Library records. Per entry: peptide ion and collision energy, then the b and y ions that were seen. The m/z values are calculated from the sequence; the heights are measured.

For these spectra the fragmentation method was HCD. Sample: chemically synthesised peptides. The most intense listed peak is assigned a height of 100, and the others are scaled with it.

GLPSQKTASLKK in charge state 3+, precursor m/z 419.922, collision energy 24
(147.113 : 2) y(1),
(171.113 : 9) b(2),
(452.285 : 1) y(8)²⁺,
(475.324 : 1) y(4),
(495.801 : 6) y(9)²⁺,
(544.327 : 100) y(10)²⁺,
(647.409 : 1) y(6)

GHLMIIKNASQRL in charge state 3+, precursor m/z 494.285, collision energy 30
(195.088 : 100) b(2),
(308.172 : 46) b(3),
(416.262 : 9) y(3),
(439.212 : 34) b(4),
(454.263 : 5) b(8)²⁺,
(465.280 : 20) y(8)²⁺,
(489.781 : 5) b(9)²⁺,
(503.294 : 43) y(4),
(521.822 : 14) y(9)²⁺,
(552.296 : 47) b(5),
(574.331 : 53) y(5),
(587.342 : 41) y(10)²⁺,
(643.884 : 68) y(11)²⁺,
(665.380 : 22) b(6),
(675.377 : 26) b(12)²⁺,
(688.374 : 100) y(6),
(929.553 : 8) y(8),
(1042.637 : 3) y(9)

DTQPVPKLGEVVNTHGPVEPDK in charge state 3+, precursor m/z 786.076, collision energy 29
(147.113 : 16) y(1),
(217.082 : 11) b(2),
(262.140 : 7) y(2),
(345.140 : 14) b(3),
(359.193 : 55) y(3),
(439.722 : 14) y(8)²⁺,
(442.193 : 11) b(4),
(488.235 : 7) y(4),
(490.246 : 5) y(9)²⁺,
(541.262 : 7) b(5),
(547.267 : 7) y(10)²⁺,
(596.801 : 5) y(11)²⁺,
(646.336 : 5) y(12)²⁺,
(684.356 : 11) y(6),
(739.368 : 5) y(14)²⁺,
(741.378 : 34) y(7),
(795.910 : 9) y(15)²⁺,
(808.426 : 5) b(15)²⁺,
(836.936 : 5) b(16)²⁺,
(859.957 : 5) y(16)²⁺,
(878.437 : 14) y(8),
(908.484 : 100) y(17)²⁺,
(934.997 : 7) b(18)²⁺,
(958.018 : 9) y(18)²⁺,
(979.484 : 5) y(9),
(999.518 : 23) b(19)²⁺,
(1006.544 : 61) y(19)²⁺,
(1065.557 : 5) b(10),
(1093.527 : 9) y(10),
(1105.558 : 5) b(21)²⁺,
(1164.626 : 5) b(11),
(1192.596 : 5) y(11)

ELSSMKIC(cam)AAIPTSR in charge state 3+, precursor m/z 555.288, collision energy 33
(175.119 : 6) y(1),
(230.629 : 18) y(4)²⁺,
(243.134 : 5) b(2),
(262.151 : 2) y(2),
(363.199 : 6) y(3),
(460.251 : 100) y(4),
(558.813 : 6) y(10)²⁺,
(573.336 : 11) y(5),
(624.334 : 2) y(11)²⁺,
(644.373 : 10) y(6),
(667.850 : 3) y(12)²⁺,
(711.366 : 12) y(13)²⁺,
(715.410 : 8) y(7),
(875.440 : 18) y(8),
(988.524 : 10) y(9),
(1091.522 : 2) b(10)

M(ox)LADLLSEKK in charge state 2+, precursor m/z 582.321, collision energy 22
(147.113 : 16) y(1),
(261.127 : 61) b(2),
(275.208 : 34) y(2),
(332.164 : 32) b(3),
(404.250 : 4) y(3),
(447.191 : 37) b(4),
(452.261 : 5) y(8)²⁺,
(491.282 : 26) y(4),
(560.275 : 11) b(5),
(604.366 : 21) y(5),
(673.359 : 11) b(6),
(717.451 : 38) y(6),
(760.391 : 3) b(7),
(832.477 : 45) y(7),
(889.434 : 15) b(8),
(903.515 : 100) y(8),
(1016.599 : 14) y(9),
(1017.529 : 10) b(9)

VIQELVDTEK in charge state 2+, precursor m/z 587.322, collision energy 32
(147.113 : 20) y(1),
(213.160 : 84) b(2),
(276.155 : 15) y(2),
(341.218 : 26) b(3),
(352.695 : 9) y(6)²⁺,
(377.203 : 62) y(3),
(470.261 : 20) b(4),
(481.245 : 9) y(8)²⁺,
(492.230 : 100) y(4),
(537.787 : 4) y(9)²⁺,
(583.345 : 3) b(5),
(591.298 : 64) y(5),
(704.383 : 51) y(6),
(833.425 : 68) y(7),
(961.484 : 76) y(8),
(1074.568 : 9) y(9)

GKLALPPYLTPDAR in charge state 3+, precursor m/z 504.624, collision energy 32
(175.119 : 6) y(1),
(186.124 : 10) b(2),
(229.622 : 27) y(4)²⁺,
(246.156 : 100) y(2),
(280.145 : 8) y(5)²⁺,
(290.694 : 35) b(6)²⁺,
(299.208 : 5) b(3),
(339.221 : 14) b(7)²⁺,
(361.183 : 12) y(3),
(370.245 : 9) b(4),
(420.753 : 5) b(8)²⁺,
(458.236 : 79) y(4),
(466.745 : 4) y(8)²⁺,
(483.329 : 47) b(5),
(515.272 : 27) y(9)²⁺,
(559.283 : 64) y(5),
(580.382 : 25) b(6),
(672.367 : 48) y(6),
(677.434 : 3) b(7),
(835.431 : 20) y(7),
(840.498 : 45) b(8),
(932.484 : 20) y(8),
(953.582 : 12) b(9),
(1054.630 : 2) b(10)

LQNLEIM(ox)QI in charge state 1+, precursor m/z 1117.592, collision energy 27
(242.150 : 32) b(2),
(260.160 : 36) y(2),
(356.193 : 53) b(3),
(407.196 : 100) y(3),
(469.277 : 35) b(4),
(520.280 : 62) y(4),
(598.320 : 92) b(5),
(649.323 : 10) y(5),
(711.404 : 67) b(6),
(762.407 : 18) y(6),
(858.439 : 50) b(7),
(876.450 : 13) y(7),
(986.498 : 34) b(8)

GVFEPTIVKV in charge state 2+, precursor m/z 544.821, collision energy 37
(118.086 : 5) y(1),
(157.097 : 43) b(2),
(246.181 : 90) y(2),
(304.166 : 30) b(3),
(328.721 : 42) y(6)²⁺,
(345.250 : 37) y(3),
(393.242 : 6) y(7)²⁺,
(433.208 : 4) b(4),
(458.334 : 14) y(4),
(559.381 : 19) y(5),
(656.434 : 100) y(6),
(785.477 : 9) y(7),
(932.545 : 21) y(8)